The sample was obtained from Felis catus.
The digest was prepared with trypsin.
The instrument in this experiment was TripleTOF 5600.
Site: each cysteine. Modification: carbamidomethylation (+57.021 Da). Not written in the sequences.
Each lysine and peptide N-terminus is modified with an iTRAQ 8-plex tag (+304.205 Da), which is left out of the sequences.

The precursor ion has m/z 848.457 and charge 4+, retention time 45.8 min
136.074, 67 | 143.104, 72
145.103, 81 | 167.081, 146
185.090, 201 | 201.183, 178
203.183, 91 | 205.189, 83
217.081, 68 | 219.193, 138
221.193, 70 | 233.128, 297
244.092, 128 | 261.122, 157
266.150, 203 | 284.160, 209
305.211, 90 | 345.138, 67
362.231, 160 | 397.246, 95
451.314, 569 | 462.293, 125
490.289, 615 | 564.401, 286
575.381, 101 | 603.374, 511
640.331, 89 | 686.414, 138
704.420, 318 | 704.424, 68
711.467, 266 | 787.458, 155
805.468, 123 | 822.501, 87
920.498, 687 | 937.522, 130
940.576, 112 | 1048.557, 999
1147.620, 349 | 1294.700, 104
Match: GQLTTDQVFPYPSVLNEEQTQFLK
Estimated probability: 0.99
Chemical formula: C140[13C]14H240N36[15N]2O47; Calculated mass: 3389.7968 Da; Share of listed intensity explained: 85%; Backbone bonds with an ion: 13 of 23; Taxon: Felis catus; Precursor neutral mass: 3389.799 Da; Order not fixed by the main ion series: P10-Q19, T20-Q21
Assignments:
136.074, 67 "Imm-Y" | 143.104, 72 "unknown"
145.103, 81 "unknown" | 167.081, 146 "internal PS-H2O"
185.090, 201 "internal PS" | 201.183, 178 "unknown"
203.183, 91 "unknown" | 205.189, 83 "unknown"
217.081, 68 "internal TD" | 219.193, 138 "unknown"
221.193, 70 "unknown" | 233.128, 297 "internal PY-CO"
244.092, 128 "internal DQ" | 261.122, 157 "internal PY"
266.150, 203 "internal PSV-H2O" | 284.160, 209 "internal PSV"
305.211, 90 "cleaved tag" | 345.138, 67 "internal TDQ"
362.231, 160 "b1" | 397.246, 95 "unknown"
451.314, 569 "y1" | 462.293, 125 "a2"
490.289, 615 "b2" | 564.401, 286 "y2"
575.381, 101 "a3" | 603.374, 511 "b3"
640.331, 89 "internal PSVLNE" | 686.414, 138 "b4-H2O"
704.420, 318 "unknown" | 704.424, 68 "b4"
711.467, 266 "y3" | 787.458, 155 "b5-H2O"
805.468, 123 "b5" | 822.501, 87 "y4-NH3"
920.498, 687 "b6" | 937.522, 130 "unknown"
940.576, 112 "y5" | 1048.557, 999 "b7"
1147.620, 349 "b8" | 1294.700, 104 "b9"